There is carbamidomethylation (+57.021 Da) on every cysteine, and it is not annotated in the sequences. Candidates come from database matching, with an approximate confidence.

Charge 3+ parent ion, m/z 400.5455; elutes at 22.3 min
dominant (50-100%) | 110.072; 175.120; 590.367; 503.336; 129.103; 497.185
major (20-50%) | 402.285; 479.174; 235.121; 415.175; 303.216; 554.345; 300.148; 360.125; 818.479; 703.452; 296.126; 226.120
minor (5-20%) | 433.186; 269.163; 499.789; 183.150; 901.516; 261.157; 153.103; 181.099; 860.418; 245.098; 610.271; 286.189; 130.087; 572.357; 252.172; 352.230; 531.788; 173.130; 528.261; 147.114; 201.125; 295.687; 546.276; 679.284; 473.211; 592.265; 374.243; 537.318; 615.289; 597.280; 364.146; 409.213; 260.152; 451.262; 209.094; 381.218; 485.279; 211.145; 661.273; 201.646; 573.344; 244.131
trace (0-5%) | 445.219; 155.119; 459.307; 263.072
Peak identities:
mz,ion
110.072,imm H
173.130,int(LS-CO)
175.120,y_1
201.125,int(LS)
201.646,y_3²⁺
235.121,b_2
245.098,int(PM[Oxidation])
252.172,y_4²⁺
263.072,int(M[Oxidation]D)
286.189,y_2-NH3
295.687,y_5²⁺
303.216,y_2
352.230,y_6²⁺
360.125,int(PM[Oxidation]D)
364.146,b_3-H2O
402.285,y_3
433.186,b_4-CH4SO
473.211,int(PM[Oxidation]DL)
479.174,b_4-H2O
497.185,b_4
499.789,y_9-CH4SO²⁺
503.336,y_4
531.788,y_9²⁺
572.357,y_5-H2O
573.344,y_5-NH3
590.367,y_5
592.265,b_5-H2O
610.271,b_5
703.452,y_6
818.479,y_7
901.516,y_8-CH4SO
Sequence: HPM[Oxidation]DLSTVKR [99%]
Modified residues: oxidation on M3; Molecular formula: C50H86N16O16S; Calculated mass: 1198.6128 Da; Explained intensity: 65%; Bond coverage: 9 of 9; Observed mass: 1198.615 Da

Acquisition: The sample originates from Homo sapiens. Proteolysis: trypsin. Fragmentation mode: HCD.